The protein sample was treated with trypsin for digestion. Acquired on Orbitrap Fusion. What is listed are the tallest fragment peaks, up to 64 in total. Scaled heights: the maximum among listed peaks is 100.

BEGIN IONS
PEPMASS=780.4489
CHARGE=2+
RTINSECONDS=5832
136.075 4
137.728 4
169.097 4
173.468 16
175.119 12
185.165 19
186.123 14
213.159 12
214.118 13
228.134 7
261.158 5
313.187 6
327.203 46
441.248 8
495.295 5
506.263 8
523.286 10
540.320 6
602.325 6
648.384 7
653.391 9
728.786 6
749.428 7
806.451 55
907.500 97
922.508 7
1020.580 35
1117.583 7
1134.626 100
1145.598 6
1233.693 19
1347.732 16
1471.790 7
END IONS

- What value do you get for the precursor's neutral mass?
  Take the m/z, subtract 1.00728, multiply what remains by 2, and you get 1558.883 Da.

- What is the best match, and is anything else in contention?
  VLNVNLTGTFNVIR (99%)

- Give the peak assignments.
  1134.626 (y10) | 907.500 (y8) | 806.451 (y7) | 327.203 (b3) | 1020.580 (y9) | 1233.693 (y11) | 185.165 (a2) | 1347.732 (y12) | 186.123 (int NV-CO) | 214.118 (int NV) | 213.159 (b2) | 175.119 (y1) | 523.286 (b5-NH3) | 653.391 (b6) | 441.248 (int LNVN) | 749.428 (y6) | 648.384 (y5) | 1117.583 (y10-NH3) | 228.134 (int LN) | 540.320 (b5)

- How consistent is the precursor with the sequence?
  Calc. m/z 780.4488, error +0.1 ppm.

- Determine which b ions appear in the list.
  b2, b3, b5 and b6.

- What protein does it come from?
  3-hydroxyacyl-CoA dehydrogenase type-2 (HSD17B10, A0A8D1WB63), residues 149 to 162.